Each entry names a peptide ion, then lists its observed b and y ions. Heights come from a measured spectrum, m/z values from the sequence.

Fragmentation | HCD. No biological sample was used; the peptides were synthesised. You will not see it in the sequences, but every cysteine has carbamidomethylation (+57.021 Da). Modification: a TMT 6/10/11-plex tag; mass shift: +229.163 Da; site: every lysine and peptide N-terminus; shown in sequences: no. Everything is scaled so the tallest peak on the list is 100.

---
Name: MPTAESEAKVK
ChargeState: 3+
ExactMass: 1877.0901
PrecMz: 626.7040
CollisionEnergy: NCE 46
MZ: [1119.714,1046.503,1032.682,975.465,903.639,846.423,832.602,759.451,710.924,702.384,660.400,630.348,624.882,560.361,559.311,475.344,458.263,452.323,416.805,376.276,361.211]
height: [10,7,3,14,11,9,8,21,9,4,10,13,5,15,13,46,4,15,3,72,100]
assignment: ["y6","b8","y5","b7","y4","b6","y3","y10++","y9++","b9++","y8++","b4","y7++","y6++","b3","y2","b2","y4++","y3++","y1","b1"]

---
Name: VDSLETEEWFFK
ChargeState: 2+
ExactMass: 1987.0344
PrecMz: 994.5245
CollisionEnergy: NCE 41
MZ: [1544.783,1465.705,1344.667,1318.636,1215.625,1132.557,1003.515,874.472,856.492,773.424,670.413,644.382,531.298,523.344,444.266,376.276,329.239]
height: [2,3,2,7,5,41,33,20,29,51,33,33,56,47,100,51,35]
assignment: ["y10","b10","y8","b9","y7","b8","b7","b6","y4","b5","y3","b4","b3","y2","b2","y1","b1"]

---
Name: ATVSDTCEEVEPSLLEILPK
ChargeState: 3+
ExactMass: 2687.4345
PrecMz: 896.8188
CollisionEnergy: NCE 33
MZ: [1450.657,1321.614,1238.792,1222.546,1093.503,964.461,941.623,828.539,804.430,703.382,699.497,619.900,588.355,586.413,501.323,473.328,402.255,376.276,301.207]
height: [19,10,7,13,6,6,7,11,9,9,11,1,2,22,6,100,1,10,1]
assignment: ["b11","b10","y9","b9","b8","b7","y6","y5","b6","b5","y4","y9++","b4","y3","b3","y2","b2","y1","b1"]

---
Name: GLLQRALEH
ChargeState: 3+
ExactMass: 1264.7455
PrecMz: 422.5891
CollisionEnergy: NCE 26
MZ: [641.418,555.845,513.360,491.324,469.241,434.782,400.276,399.263,285.119,156.077]
height: [1,100,4,10,2,3,6,4,1,29]
assignment: ["b4","b8++","b3","b7++","y4","b6++","b2","b5++","y2","y1"]